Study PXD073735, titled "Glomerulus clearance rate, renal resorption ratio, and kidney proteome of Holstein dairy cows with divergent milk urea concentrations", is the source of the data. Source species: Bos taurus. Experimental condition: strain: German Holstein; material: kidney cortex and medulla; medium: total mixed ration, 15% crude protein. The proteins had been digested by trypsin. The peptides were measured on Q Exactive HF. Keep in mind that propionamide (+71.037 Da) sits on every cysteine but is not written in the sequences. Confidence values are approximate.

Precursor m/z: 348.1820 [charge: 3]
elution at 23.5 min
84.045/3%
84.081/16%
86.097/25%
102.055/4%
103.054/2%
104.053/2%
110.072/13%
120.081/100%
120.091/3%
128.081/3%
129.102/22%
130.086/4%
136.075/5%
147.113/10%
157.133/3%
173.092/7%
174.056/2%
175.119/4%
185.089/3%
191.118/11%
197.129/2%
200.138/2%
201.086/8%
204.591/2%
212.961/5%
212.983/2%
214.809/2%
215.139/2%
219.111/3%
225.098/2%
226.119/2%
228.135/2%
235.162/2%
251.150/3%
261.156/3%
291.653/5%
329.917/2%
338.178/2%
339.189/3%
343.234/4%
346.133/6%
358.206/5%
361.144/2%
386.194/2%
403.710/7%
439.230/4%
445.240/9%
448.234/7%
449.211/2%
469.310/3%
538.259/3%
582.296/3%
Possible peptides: {"FAELHSPNK": "very strong"}
Mods: none | Molecular formula: C47H71N13O14 | Explained intensity: 80% | Bond coverage: 7 of 8 | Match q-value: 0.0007 | From protein: Cytosolic non-specific dipeptidase (CNDP2, Q3ZC84) | Organism: Bos taurus | Neutral mass: 1041.524 Da | Order taken from the database: E3-L4
Annotated peaks: immonium F = 120.081, immonium L/I = 86.097, y1-H2O = 129.102, immonium K-NH3 = 84.081, immonium H = 110.072, a2 = 191.118, y1 = 147.113, y4 = 445.240, internal AE = 201.086, internal AE-CO = 173.092, y7-H2O^2 = 403.710, y8^2 = 448.234, y5^2 = 291.653, y3 = 358.206, y8-H2O^2 = 439.230, y1-NH3 = 130.086, immonium E = 102.055, immonium E-H2O = 84.045, b2 = 219.111, y2 = 261.156, internal LH = 251.150, y5 = 582.296, y6-H2O^2 = 339.189, internal HS = 225.098, internal LHS = 338.178